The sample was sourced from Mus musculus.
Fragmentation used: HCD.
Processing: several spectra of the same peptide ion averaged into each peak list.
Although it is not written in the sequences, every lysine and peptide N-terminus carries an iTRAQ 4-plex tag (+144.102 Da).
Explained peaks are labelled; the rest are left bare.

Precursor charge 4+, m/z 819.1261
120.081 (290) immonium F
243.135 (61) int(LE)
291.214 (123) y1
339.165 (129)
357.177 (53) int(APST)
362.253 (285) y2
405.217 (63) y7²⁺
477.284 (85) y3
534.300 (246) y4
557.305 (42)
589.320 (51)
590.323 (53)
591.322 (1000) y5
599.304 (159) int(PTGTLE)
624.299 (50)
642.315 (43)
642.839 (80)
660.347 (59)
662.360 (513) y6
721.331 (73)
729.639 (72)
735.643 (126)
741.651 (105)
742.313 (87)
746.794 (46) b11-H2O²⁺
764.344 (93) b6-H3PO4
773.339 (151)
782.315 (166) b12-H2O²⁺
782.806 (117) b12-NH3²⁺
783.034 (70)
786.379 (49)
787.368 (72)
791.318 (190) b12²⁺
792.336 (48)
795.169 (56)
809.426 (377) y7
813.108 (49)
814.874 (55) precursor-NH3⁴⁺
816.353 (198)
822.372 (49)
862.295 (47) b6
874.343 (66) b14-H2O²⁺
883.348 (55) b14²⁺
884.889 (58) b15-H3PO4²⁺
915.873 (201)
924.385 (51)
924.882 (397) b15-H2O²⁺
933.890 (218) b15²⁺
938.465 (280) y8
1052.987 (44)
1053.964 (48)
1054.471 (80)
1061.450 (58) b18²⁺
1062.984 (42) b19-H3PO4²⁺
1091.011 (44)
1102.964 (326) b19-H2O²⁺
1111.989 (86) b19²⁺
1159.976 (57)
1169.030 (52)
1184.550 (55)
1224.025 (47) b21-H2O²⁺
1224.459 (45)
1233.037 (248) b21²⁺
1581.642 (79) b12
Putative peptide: SNS[+79.9663]FSDEREFSAPSTPTGTLEFAGGDAK (35%); or S[+79.9663]NSFSDEREFSAPSTPTGTLEFAGGDAK (25%); or SNSFS[+79.9663]DEREFSAPSTPTGTLEFAGGDAK (20%); or SNSFSDEREFS[+79.9663]APSTPTGTLEFAGGDAK (15%)